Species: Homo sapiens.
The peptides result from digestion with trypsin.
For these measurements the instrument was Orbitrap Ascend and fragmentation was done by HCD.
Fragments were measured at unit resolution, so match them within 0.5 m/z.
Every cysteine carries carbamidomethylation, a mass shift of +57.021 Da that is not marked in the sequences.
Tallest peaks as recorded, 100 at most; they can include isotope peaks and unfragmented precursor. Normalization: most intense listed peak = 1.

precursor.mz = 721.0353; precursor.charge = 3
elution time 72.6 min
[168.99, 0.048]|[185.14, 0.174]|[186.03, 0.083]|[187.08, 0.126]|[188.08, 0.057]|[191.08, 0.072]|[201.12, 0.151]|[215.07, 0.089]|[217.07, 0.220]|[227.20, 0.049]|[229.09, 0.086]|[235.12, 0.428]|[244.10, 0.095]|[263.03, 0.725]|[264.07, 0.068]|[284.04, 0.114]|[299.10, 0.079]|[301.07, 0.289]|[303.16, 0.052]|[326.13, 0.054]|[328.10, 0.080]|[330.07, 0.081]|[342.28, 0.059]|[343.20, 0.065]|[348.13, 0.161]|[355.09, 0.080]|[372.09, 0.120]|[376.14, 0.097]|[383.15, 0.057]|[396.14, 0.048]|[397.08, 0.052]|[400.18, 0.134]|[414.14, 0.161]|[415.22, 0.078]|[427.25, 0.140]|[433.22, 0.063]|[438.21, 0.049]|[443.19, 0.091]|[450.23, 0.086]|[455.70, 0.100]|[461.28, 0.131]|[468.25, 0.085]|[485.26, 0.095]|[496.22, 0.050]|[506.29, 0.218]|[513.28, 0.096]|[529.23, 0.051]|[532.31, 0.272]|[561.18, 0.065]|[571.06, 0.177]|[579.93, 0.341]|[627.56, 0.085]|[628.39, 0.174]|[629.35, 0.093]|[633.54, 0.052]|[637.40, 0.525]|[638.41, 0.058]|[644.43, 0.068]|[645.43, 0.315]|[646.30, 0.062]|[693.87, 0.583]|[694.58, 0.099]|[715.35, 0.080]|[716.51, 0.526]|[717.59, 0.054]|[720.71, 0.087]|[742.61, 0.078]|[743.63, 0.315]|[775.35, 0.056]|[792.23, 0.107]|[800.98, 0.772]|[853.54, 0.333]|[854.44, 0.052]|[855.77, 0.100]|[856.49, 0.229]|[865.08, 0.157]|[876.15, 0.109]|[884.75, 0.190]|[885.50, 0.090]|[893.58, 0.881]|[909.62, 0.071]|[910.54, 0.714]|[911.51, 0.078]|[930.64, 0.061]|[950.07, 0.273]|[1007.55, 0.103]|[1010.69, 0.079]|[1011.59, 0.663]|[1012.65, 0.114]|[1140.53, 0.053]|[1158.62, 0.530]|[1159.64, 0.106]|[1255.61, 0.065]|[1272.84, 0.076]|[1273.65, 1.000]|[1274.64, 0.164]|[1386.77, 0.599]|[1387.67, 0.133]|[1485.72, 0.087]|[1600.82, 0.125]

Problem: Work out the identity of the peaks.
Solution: 185.14: y1 +R[+10.0083]; 348.13: y2 +Y; 461.28: y3 +L; 532.31: y4 +A; 645.43: y5 +L; 716.51: y6 +A; 853.54: y7 +H; 427.25: y7++; 910.54: y8 +G; 455.70: y8++; 1011.59: y9 +T; 506.29: y9++; 1158.62: y10 +F; 579.93: y10++; 1273.65: y11 +D; 637.40: y11++; 1386.77: y12 +I; 693.87: y12++; 1485.72: y13 +V; 743.63: y13++; 1600.82: y14 +D; 800.98: y14++; 865.08: y15++ +Q; 893.58: y16++ +G; 950.07: y17++ +L; 1007.55: y18++ +D; 263.03: b2 +FD; 376.14: b3 +L; 433.22: b4 +G; 561.18: b5 +Q; 775.35: b7 +DV; 443.19: y3-H2O; 235.12: a2; 628.39: y5-NH3 or y11-H2O++; 646.30: y5 M+1; 717.59: y6 M+1; 854.44: y7 M+1; 911.51: y8 M+1; 1012.65: y9 M+1; 1159.64: y10 M+1; 1274.64: y11 M+1; 1387.67: y12 M+1

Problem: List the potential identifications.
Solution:
1. FDLGQDVIDFTGHALALYR[+10.0083] - 0.99